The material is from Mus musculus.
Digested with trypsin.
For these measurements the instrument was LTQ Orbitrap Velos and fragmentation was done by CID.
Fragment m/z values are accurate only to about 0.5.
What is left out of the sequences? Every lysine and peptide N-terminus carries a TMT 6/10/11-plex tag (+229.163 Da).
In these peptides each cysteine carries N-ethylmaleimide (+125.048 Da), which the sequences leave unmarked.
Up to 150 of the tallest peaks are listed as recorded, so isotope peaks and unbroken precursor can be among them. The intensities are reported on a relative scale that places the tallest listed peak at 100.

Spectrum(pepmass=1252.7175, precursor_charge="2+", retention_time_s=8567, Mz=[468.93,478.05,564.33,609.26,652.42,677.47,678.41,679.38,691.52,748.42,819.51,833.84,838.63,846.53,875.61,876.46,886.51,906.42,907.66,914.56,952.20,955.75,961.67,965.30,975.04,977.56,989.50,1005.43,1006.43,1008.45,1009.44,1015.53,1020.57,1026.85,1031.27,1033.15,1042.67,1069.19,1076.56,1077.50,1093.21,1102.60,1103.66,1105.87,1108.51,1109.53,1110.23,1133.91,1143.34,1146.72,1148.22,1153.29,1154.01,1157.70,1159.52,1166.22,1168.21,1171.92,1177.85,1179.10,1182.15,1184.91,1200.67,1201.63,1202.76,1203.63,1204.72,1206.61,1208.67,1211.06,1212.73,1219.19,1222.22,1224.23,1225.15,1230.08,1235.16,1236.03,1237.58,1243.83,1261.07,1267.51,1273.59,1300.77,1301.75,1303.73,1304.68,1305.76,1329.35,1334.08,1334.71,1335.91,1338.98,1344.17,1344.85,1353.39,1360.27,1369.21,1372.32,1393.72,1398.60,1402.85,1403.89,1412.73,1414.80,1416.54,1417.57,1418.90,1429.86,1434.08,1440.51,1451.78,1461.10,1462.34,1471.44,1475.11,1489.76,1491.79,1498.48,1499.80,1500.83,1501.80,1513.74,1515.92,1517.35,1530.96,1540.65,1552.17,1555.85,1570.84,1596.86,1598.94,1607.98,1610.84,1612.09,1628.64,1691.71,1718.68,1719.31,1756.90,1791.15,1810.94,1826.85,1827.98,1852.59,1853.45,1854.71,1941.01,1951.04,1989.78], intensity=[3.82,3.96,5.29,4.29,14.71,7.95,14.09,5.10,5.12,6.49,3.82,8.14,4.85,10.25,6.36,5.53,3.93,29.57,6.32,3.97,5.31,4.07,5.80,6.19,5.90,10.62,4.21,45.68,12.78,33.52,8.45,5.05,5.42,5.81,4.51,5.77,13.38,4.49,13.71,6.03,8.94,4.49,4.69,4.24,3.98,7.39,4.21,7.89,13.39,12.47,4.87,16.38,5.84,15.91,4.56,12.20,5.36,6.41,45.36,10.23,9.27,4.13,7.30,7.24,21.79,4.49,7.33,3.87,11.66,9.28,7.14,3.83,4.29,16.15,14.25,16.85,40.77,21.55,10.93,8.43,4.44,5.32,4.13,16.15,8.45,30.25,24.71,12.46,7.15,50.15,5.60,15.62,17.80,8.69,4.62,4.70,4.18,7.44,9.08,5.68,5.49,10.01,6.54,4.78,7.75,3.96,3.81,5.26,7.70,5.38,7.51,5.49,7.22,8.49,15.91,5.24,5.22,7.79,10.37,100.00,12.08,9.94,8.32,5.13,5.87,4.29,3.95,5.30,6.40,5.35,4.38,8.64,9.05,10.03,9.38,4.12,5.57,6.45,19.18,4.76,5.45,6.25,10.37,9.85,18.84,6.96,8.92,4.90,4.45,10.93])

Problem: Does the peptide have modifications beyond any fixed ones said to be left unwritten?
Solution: No, nothing to report.

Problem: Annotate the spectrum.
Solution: 1499.80 (y12); 1005.43 (b6); 1303.73 (y10); 906.42 (b5); 1304.68 (y10 isotope); 1300.77 (b9); 652.42 (y10^2); 678.41 (b4); 1076.56 (y8); 1006.43 (b6 isotope); 1500.83 (y12 isotope); 977.56 (a6); 1826.85 (y14); 1610.84 (b12-H2O); 1402.85 (y11); 1598.94 (y13); 1301.75 (b9 isotope); 1243.83 (precursor-H2O^2); 677.47 (y4); 1204.72 (y9); 1403.89 (y11 isotope); 748.42 (y5); 1810.94 (b14-NH3); 1077.50 (y8 isotope); 564.33 (y3); 1515.92 (b11); 679.38 (b4 isotope); 1941.01 (b15); 1756.90 (b13); 1102.60 (b7); 989.50 (y7)

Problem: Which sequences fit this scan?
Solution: TLAYCVPVVQSLQALTSK
Estimated confidence: near certain, 99%

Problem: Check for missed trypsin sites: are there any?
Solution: Zero.

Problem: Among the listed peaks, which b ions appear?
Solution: b4, b5, b6, b7, b9, b11, b13 and b15.